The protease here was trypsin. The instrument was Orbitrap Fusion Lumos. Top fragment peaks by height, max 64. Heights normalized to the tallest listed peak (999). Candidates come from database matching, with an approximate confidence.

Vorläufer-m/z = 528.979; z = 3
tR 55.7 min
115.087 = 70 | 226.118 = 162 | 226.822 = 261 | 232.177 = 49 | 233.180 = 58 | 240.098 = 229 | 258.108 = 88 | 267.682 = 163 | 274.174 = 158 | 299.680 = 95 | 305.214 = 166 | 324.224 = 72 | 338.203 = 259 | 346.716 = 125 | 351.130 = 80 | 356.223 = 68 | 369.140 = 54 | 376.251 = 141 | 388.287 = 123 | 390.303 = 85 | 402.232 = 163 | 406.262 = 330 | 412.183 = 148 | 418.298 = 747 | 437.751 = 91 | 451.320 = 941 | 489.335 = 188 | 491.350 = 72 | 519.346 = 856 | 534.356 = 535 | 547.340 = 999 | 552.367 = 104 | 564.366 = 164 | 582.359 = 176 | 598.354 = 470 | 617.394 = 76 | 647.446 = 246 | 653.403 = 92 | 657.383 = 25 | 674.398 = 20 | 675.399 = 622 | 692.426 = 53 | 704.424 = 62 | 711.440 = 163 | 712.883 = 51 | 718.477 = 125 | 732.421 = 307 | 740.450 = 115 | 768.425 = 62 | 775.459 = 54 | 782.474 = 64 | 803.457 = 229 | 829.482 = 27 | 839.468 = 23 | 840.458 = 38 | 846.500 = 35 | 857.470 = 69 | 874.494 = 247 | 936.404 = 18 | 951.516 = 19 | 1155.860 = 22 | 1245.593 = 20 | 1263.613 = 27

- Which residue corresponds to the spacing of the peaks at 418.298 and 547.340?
  With a residue mass of 129.043, glutamate (E) matches the gap of 129.042.

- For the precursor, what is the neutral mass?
  Result 1583.915 Da; calc: (m/z − 1.00728) × 3.

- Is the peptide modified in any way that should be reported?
  Yes, the following: a TMTpro tag on the N-terminus, oxidation on M7 and a TMTpro tag on K8.

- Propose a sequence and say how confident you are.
  (+304.21)-LEQQALM(+15.99)K(+304.21) (99%)

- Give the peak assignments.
  240.098 -> internal-EQ-H2O, 258.108 -> internal-EQ, 267.682 -> y2-CH4SO^2, 299.680 -> y2^2, 305.214 -> tag ion, 324.224 -> y3-CH4SO^2, 356.223 -> y3^2, 390.303 -> a1, 418.298 -> b1, 451.320 -> y1, 519.346 -> a2, 534.356 -> y2-CH4SO, 547.340 -> b2, 598.354 -> y2, 657.383 -> b3-H2O, 675.399 -> b3, 711.440 -> y3, 718.477 -> y4-CH4SO, 775.459 -> a4, 782.474 -> y4, 803.457 -> b4, 846.500 -> a5, 857.470 -> b5-NH3, 874.494 -> b5

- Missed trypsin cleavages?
  The peptide contains none.

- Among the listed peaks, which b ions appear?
  b1, b2, b3, b4 and b5.

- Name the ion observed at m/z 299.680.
  m/z 299.680 is assigned as y2^2, that is, the last 2 residues (MK), charge 2+.